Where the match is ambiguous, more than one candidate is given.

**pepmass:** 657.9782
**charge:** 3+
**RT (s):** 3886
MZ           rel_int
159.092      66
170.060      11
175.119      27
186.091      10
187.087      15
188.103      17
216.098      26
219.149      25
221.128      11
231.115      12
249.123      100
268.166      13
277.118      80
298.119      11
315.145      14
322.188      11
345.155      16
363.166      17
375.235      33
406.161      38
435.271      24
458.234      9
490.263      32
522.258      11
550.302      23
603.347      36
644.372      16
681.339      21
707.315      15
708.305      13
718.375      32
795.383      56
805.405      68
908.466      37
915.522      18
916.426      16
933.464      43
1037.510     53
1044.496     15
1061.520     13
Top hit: NTFNTFWQQSDIDLSR
Certainty: confident
Modifications: none | Elemental formula: C87H126N24O29 | Calculated monoisotopic mass: 1970.9123 Da | Mass error: +0.3 ppm | Explained intensity: 57% | Observed mass: 1970.913 Da | Order taken from the database: N1-T2, N4-W7, L14-S15
Assigned peaks: y1 = 175.119 | y3 = 375.235 | y4 = 490.263 | y5 = 603.347 | y6 = 718.375 | y7 = 805.405 | y8 = 933.464 | y9 = 1061.520 | b2 = 216.098 | b3 = 363.166 | y8-18^2 = 458.234 | y9-17 = 1044.496 | y9-18^2 = 522.258 | b3-18 = 345.155 | b6-18 = 707.315 | b6-17 = 708.305 | a2 = 188.103 | int. TF-28 = 221.128 | int. TF-18 = 231.115 | int. TF = 249.123 | int. WQ = 315.145 | W immonium = 159.092
Probably co-isolated: FEELNMDLFR/2 at m/z 657.31, with b2 = 277.118 | y2 = 322.188 | b3 = 406.161 | y3 = 435.271 | y4 = 550.302 | y5 = 681.339 | y6 = 795.383 | y7 = 908.466 | y8 = 1037.510

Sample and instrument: The sample analysed here came from Psylliodes chrysocephalus. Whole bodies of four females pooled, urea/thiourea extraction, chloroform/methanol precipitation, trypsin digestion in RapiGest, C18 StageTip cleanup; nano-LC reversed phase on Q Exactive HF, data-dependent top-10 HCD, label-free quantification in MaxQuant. Experimental condition: material: whole body, adult females (pool of 4). Digestion enzyme: trypsin. How were the ions fragmented? By HCD.